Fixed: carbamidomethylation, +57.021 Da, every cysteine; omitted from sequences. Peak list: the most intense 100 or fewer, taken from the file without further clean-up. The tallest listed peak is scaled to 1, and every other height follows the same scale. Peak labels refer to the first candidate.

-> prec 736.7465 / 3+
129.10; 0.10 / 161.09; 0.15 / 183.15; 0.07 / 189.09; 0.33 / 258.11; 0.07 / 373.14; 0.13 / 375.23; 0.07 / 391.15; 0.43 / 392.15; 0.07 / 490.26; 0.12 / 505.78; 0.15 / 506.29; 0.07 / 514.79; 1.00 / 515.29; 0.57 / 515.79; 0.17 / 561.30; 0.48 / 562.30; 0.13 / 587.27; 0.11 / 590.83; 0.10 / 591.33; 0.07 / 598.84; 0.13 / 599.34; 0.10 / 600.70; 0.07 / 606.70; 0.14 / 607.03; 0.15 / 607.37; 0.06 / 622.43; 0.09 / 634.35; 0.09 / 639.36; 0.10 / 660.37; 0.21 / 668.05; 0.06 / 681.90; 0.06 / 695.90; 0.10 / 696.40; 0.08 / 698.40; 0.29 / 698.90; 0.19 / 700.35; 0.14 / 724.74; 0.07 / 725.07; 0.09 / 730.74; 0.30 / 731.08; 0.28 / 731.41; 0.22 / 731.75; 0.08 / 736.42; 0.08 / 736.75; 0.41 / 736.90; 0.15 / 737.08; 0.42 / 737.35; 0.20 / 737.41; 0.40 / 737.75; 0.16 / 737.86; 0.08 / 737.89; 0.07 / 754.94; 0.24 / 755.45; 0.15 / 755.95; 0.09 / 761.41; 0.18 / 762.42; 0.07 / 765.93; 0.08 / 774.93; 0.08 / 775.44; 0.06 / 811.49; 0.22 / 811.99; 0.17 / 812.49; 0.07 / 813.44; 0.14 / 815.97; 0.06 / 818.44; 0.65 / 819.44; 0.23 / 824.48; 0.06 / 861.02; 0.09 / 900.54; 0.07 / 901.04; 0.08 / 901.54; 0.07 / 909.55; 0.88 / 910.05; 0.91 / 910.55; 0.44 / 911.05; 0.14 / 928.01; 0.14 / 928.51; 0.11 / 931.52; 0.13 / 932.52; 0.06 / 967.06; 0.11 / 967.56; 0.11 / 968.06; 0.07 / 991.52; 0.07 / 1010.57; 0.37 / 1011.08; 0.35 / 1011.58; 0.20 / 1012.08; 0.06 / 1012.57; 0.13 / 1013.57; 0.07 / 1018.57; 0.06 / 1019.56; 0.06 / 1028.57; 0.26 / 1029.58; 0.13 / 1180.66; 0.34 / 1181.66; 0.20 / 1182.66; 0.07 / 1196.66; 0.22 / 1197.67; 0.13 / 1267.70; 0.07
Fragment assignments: 375.23 (y3 +SLR) | 490.26 (y4 +D) | 561.30 (y5 +A) | 660.37 (y6 +V) | 761.41 (y7 +T) | 818.44 (y8 +G) | 931.52 (y9 +L) | 1028.57 (y10 +P) | 514.79 (y10++) | 1196.66 (y12 +PA) | 598.84 (y12++) | 1267.70 (y13 +A) | 634.35 (y13++) | 698.40 (y14++ +K) | 754.94 (y15++ +L) | 811.49 (y16++ +L) | 861.02 (y17++ +V) | 909.55 (y18++ +P) | 967.06 (y19++ +D) | 1010.57 (y20++ +S) | 189.09 (b2 +TS) | 391.15 (b4 +SD) | 587.27 (b6 +PV) | 700.35 (b7 +L) | 813.44 (b8 +L) | 1180.66 (b12) | 590.83 (b12++) | 639.36 (b13++ +P) | 695.90 (b14++ +L) | 774.93 (b16++ +GT) | 824.48 (b17++ +V) | 505.78 (y10-H2O++) | 900.54 (y18-H2O++) | 258.11 (b3-H2O) | 373.14 (b4-H2O) | 765.93 (b16-H2O++) | 161.09 (a2) | 730.74 (precursor-H2O+++) | 736.75 (precursor+++) | 622.43 (int PVLLKA) | 392.15 (b4 iso1) | 506.29 (y10-H2O++ iso1) | 515.29 (y10++ iso1) | 515.79 (y10++ iso2) | 562.30 (y5 iso1) | 591.33 (b12++ iso1) | 599.34 (y12++ iso1) | 696.40 (b14++ iso1) | 698.90 (y14++ iso1) | 731.08 (precursor-H2O+++ iso1) | 731.41 (precursor-H2O+++ iso2) | 731.75 (precursor-H2O+++ iso3) | 737.08 (precursor+++ iso1) | 755.45 (y15++ iso1) | 755.95 (y15++ iso2) | 762.42 (y7 iso1) | 775.44 (b16++ iso1) | 811.99 (y16++ iso1) | 812.49 (y16++ iso2) | 819.44 (y8 iso1) | 901.04 (y18-H2O++ iso1) | 901.54 (y18-H2O++ iso2) | 910.05 (y18++ iso1) | 910.55 (y18++ iso2) | 911.05 (y18++ iso3) | 932.52 (y9 iso1) | 967.56 (y19++ iso1) | 968.06 (y19++ iso2) | 1011.08 (y20++ iso1) | 1011.58 (y20++ iso2) | 1012.08 (y20++ iso3) | 1029.58 (y10 iso1) | 1181.66 (b12 iso1) | 1182.66 (b12 iso2) | 1197.67 (y12 iso1)
ID: TSSDPVLLKAPAPLGTVADSLR (almost certain)
Modifications: none; Theoretical neutral mass: 2207.2161 Da; Precursor mass error: +0.7 ppm; Explained intensity: 85%

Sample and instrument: Recorded for this sample: run type: standard. Fragmentation method: HCD. The peptides are synthetic standards.